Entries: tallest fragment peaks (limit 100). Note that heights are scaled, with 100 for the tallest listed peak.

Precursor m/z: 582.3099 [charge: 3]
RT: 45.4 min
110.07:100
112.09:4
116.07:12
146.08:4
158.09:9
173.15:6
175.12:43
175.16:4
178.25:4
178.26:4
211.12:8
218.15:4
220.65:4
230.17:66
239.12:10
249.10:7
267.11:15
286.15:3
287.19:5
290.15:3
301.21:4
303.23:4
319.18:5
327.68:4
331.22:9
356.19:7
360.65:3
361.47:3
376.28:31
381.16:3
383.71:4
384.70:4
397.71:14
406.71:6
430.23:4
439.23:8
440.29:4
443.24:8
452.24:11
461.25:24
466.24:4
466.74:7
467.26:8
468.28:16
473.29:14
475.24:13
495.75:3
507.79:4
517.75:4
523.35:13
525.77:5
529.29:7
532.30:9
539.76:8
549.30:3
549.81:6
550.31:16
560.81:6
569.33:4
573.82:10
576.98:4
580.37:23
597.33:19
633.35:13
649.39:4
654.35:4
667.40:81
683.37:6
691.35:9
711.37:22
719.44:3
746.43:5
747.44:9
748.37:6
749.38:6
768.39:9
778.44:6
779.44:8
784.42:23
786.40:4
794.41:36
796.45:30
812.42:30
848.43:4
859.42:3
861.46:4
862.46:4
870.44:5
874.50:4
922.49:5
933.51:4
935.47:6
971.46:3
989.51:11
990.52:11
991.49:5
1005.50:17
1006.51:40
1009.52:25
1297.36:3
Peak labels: 376.28 y1 +K[TMT6plex]; 523.35 y2 +F; 580.37 y3 +G; 667.40 y4 +S; 796.45 y5 +E; 933.51 y6 +H; 467.26 y6(2+); 331.22 b1 +[TMT6plex]-T; 468.28 b2 +H; 597.33 b3 +E; 654.35 b4 +G; 327.68 b4(2+); 711.37 b5 +G; 356.19 b5(2+); 812.42 b6 +T; 406.71 b6(2+); 475.24 b7(2+) +H; 539.76 b8(2+) +E; 649.39 y4-18; 778.44 y5-18; 794.41 b6-18; 397.71 b6-18(2+); 466.24 b7-18(2+); 303.23 a1; 440.29 a2; 569.33 a3; 683.37 a5; 784.42 a6; 211.12 int(TH-28); 239.12 int(TH); 249.10 int(HE-18); 267.11 int(HE); 381.16 int(HEGG); 110.07 immonium H; 230.17 whole tag
Interpretation: [TMT6plex]-THEGGTHESGFK[TMT6plex]
Confidence: 99%
Calculated mass: 1743.8946 Da
Precursor mass error: +7.6 ppm
Explained intensity: 56%
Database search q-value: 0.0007
Organism: Desulfitobacterium hafniense
Precursor neutral mass: 1743.908 Da
Specificity: one end was not made by the enzyme
Order not shown by the fragments: none

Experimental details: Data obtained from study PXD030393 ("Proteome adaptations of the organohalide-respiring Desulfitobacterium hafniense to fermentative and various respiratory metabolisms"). The sample was taken from Desulfitobacterium hafniense DCB-2. Conditions of this sample: strain: DCB-2; material: cells; extract: OFF-Gel peptide fraction; fraction: 07. The enzyme used for digestion was trypsin. Acquired on Orbitrap Fusion Lumos with HCD.